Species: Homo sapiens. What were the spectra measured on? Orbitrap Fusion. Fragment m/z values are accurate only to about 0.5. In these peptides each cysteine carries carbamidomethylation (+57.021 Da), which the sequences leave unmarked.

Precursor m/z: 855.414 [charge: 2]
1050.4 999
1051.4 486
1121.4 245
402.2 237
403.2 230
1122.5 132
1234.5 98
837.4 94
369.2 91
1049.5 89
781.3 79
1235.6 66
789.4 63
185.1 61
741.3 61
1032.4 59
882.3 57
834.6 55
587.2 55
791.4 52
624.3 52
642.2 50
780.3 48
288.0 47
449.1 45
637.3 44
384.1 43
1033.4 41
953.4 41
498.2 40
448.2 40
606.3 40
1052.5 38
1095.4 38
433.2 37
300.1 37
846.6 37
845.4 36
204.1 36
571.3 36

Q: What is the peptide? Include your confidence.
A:
1) GTSTELAPATGPEEPSR(+10.01), 0.99

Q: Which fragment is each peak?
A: 1050.4 is y10, 1051.4 is y10 isotope, 1121.4 is y11, 1122.5 is y11 isotope, 1234.5 is y12, 369.2 is y3, 781.3 is y7, 1235.6 is y12 isotope, 185.1 is y1, 1032.4 is y10-H2O, 882.3 is y8, 642.2 is b7-H2O, 953.4 is y9, 498.2 is y4, 448.2 is a5, 571.3 is b6-H2O

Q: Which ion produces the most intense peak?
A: Assignment for m/z 1050.4: y10, i.e. the last 10 residues (PATGPEEPSR), charge 1+.

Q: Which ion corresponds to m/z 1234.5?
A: The peak at m/z 1234.5 belongs to y12, i.e. the last 12 residues (LAPATGPEEPSR), charge 1+.

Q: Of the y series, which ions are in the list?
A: y1, y3, y4, y7, y8, y9, y10, y11 and y12.

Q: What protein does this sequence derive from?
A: Prickle planar cell polarity protein 3 (PRICKLE3, O43900), residues 411 to 427.